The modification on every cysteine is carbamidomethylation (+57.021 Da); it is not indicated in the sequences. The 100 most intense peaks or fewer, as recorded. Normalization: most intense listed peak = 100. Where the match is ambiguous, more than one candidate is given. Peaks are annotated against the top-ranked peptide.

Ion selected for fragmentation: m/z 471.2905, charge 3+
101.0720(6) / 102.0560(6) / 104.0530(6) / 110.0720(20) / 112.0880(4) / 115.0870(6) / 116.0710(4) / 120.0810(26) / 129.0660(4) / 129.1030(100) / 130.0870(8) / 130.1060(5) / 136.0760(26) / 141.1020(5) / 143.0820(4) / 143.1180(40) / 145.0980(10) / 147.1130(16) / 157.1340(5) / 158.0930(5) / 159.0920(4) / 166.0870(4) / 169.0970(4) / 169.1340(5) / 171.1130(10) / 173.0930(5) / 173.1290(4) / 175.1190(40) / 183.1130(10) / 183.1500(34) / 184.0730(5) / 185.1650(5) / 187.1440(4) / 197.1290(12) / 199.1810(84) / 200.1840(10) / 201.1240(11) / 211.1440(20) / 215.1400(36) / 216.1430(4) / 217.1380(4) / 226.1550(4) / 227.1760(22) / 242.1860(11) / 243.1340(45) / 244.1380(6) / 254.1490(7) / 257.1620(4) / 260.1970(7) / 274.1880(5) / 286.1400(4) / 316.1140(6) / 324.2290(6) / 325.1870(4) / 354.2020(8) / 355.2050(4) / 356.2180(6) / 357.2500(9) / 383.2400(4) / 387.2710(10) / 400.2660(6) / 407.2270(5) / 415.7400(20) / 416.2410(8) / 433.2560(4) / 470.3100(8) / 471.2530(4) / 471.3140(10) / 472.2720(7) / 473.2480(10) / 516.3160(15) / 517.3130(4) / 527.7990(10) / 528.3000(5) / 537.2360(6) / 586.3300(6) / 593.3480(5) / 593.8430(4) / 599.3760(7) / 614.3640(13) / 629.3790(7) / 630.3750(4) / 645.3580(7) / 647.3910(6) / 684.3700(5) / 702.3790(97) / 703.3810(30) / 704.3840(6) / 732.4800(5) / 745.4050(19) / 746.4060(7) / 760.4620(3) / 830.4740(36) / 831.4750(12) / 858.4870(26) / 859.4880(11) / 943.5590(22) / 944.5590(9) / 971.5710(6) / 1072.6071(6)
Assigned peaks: [(175.12, "y1 +R"), (274.19, "y2 +V"), (387.27, "y3 +I"), (516.32, "y4 +E"), (645.36, "y5 +E"), (702.38, "y6 +G"), (830.47, "y7 +K"), (415.74, "y7(2+)"), (943.56, "y8 +L"), (1072.61, "y9 +E"), (593.35, "y10(2+) +L"), (227.18, "b2 +LI"), (158.09, "y1-NH3"), (257.16, "y2-NH3"), (684.37, "y6-H2O"), (407.23, "y7-NH3(2+)"), (527.80, "y9-H2O(2+)"), (199.18, "a2"), (316.11, "internal GEE"), (356.22, "internal ILE"), (102.06, "E immonium"), (112.09, "R-NH3 immonium"), (200.18, "a2 M+1"), (416.24, "y7(2+) M+1"), (528.30, "y9-H2O(2+) M+1"), (703.38, "y6 M+1"), (704.38, "y6 M+2"), (831.48, "y7 M+1"), (944.56, "y8 M+1")]
Interpretation: LILELKGEEIVR
Match probability: 99%
Modified residues: none | Molecular formula: C64H114N16O19 | Calculated monoisotopic mass: 1410.8446 Da | Precursor error: +3.6 ppm | Share of listed intensity explained: 39% | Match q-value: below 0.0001 | Source protein: NADH-ubiquinone oxidoreductase 49 kDa subunit, mitochondrial (nuo-49, P22142) | Organism: Neurospora crassa | Observed mass: 1410.850 Da | Stretches of unproven order: none

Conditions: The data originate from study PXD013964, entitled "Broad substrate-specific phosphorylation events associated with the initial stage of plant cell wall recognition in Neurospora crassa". Source species: Neurospora crassa. The sample: strain: FGSC 2489; genotype: wild type; medium: Vogel's salts, pre-grown on 2% sucrose; treatment: D-galacturonic acid + L-rhamnose; dose: 1 mM each; time: 2 minute. Digest: trypsin. Spectrometer: Q Exactive.